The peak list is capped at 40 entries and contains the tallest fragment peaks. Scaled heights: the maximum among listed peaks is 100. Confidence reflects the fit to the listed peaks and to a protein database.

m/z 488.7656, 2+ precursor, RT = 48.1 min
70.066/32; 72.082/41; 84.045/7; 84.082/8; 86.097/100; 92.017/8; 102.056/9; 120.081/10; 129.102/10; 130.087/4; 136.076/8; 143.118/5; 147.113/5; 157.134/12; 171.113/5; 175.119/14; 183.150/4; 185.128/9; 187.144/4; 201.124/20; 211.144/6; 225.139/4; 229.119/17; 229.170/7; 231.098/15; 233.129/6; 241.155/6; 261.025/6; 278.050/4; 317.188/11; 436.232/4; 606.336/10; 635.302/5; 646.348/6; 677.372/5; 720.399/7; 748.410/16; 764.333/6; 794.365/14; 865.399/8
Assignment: VEAAGLNFR (confidence 99%)
Intensity explained: 55%
Bonds covered: 5 of 8
From protein: Polyketide synthase (pks, Q3L885)
Order not fixed by the main ion series: V1-E2, G5-L6, N7-F8
Fragment matches: 72.082 imm V; 84.045 imm E-H2O; 86.097 imm L/I; 102.056 imm E; 120.081 imm F; 143.118 internal GL-CO; 171.113 internal GL; 175.119 y(1); 201.124 a(2); 229.119 b(2); 436.232 y(3); 606.336 y(5); 677.372 y(6); 748.410 y(7)

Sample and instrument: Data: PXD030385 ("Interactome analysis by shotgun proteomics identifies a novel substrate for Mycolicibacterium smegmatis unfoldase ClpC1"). The specimen is from Mycolicibacterium smegmatis MC2 155. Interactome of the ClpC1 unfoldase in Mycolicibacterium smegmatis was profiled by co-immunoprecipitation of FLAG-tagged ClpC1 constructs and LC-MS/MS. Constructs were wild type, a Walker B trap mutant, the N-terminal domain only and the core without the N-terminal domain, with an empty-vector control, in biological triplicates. Sample details: strain: MC2155; treatment: anti-FLAG co-immunoprecipitation. Enzyme: trypsin. Which instrument? Q Exactive.